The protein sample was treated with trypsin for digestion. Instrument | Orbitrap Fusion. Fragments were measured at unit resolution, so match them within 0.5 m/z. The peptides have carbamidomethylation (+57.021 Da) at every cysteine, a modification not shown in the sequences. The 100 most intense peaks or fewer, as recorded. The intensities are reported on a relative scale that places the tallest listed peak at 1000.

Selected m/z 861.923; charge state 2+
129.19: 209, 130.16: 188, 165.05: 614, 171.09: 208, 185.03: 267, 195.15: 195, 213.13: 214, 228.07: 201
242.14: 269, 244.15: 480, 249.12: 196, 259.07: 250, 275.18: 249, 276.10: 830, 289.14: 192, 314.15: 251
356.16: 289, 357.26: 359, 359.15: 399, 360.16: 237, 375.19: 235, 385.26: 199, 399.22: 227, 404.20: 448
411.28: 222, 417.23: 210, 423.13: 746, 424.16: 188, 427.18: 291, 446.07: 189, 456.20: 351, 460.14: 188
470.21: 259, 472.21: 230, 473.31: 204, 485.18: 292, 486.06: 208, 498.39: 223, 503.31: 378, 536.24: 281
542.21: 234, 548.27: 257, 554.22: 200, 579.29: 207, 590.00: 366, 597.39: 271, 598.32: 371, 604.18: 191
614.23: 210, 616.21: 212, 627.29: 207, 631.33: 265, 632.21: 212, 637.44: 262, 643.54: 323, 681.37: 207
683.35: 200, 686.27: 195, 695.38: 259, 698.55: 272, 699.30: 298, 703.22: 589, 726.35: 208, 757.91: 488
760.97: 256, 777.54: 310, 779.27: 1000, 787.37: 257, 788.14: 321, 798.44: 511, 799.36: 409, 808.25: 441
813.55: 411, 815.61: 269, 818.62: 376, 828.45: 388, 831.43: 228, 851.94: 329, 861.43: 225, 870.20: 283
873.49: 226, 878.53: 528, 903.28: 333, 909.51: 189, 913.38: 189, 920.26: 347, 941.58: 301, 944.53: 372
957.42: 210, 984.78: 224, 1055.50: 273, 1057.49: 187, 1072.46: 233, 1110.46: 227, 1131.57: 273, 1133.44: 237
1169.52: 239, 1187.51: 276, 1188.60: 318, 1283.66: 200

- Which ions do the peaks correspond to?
  275.18  y3
404.20  y4
503.31  y5
631.33  y6
873.49  y8
944.53  y9
1072.46  y10
1187.51  y11
276.10  b2
423.13  b3
536.24  b4
779.27  b6
1055.50  y10-NH3
1169.52  y11-H2O
1283.66  y12-NH3
259.07  b2-NH3
424.16  b3 13C

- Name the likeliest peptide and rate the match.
  M(+15.99)QFIDQAEIQVEAGK
Match confidence: near certain

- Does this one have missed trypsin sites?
  Missed sites: 0.

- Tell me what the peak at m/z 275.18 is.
  At m/z 275.18 the ion is y3, which denotes the last 3 residues (AGK), charge 1+.

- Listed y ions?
  y3, y4, y5, y6, y8, y9, y10 and y11.

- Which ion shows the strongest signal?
  Peak m/z 779.27 -> b6: the first 6 residues (MQFIDQ), charge 1+.